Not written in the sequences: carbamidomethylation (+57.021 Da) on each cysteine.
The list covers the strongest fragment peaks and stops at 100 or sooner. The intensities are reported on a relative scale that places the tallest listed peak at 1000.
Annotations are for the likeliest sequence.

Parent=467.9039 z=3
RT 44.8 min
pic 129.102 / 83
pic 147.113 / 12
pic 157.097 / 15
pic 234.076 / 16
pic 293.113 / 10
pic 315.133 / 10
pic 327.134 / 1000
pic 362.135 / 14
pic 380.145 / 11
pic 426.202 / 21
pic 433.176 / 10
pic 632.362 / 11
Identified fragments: y1 (147.11), y6 (632.36), b2 (157.10), a2 (129.10)
Candidate: GVEAEFHSVDLAK (prob. 0.90)
PTMs: none | Calculated mass: 1400.6936 Da | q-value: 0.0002 | Protein: glutathione transferase (AO090012000378, Q2UCZ9) | Protein positions: 25-37 | Species: Aspergillus oryzae | Residues whose order the peaks leave open: G1-V2, E3-H7, S8-A12

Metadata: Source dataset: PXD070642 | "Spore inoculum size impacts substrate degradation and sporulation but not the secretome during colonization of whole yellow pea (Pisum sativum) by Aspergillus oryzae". The study's record names Lathyrus oleraceus and Aspergillus oryzae RIB40. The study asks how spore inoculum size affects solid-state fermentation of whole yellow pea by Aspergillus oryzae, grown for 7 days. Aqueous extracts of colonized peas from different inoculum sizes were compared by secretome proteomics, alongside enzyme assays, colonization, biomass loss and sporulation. The peptides result from digestion with trypsin. Mass spectrometer used: Orbitrap Exploris 480.